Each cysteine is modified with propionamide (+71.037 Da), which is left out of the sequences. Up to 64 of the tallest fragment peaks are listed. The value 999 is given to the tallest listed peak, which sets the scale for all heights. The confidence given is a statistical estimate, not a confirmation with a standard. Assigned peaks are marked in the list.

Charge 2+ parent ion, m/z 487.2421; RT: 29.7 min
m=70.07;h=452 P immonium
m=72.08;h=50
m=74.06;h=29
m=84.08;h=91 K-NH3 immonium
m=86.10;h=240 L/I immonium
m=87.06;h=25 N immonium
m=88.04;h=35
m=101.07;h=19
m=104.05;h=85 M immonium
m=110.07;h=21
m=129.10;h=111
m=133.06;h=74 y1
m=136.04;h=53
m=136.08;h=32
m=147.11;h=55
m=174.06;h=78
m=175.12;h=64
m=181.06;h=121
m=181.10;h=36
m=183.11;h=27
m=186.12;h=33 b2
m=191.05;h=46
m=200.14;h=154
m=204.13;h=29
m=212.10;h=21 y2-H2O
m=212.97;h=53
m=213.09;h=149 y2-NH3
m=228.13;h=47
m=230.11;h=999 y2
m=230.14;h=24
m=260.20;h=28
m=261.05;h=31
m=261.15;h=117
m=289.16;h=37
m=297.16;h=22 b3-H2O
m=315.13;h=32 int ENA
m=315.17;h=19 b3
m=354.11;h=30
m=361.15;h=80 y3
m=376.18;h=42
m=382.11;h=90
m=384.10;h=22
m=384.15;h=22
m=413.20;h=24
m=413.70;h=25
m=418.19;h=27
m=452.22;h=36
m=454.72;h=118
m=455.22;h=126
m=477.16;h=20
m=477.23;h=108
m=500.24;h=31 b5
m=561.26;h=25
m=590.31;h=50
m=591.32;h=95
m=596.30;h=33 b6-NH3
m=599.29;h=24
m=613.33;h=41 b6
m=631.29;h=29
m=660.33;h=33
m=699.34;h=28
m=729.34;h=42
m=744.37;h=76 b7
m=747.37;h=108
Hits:
1. GKENALMPN [99%]
Mods: none | Molecular formula: C40H68N12O14S | Monoisotopic mass: 972.4699 Da | Peptide ends: one end was not made by the enzyme | Order not shown by the fragments: G1-K2, N4-A5

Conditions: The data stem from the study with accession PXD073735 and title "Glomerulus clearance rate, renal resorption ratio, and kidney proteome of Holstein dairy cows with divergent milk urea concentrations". This sample is of Bos taurus origin. Sample conditions: strain: German Holstein; material: kidney cortex and medulla; medium: total mixed ration, 15% crude protein. Peptides were generated by digestion with trypsin. Measurements were performed with Q Exactive HF as the instrument.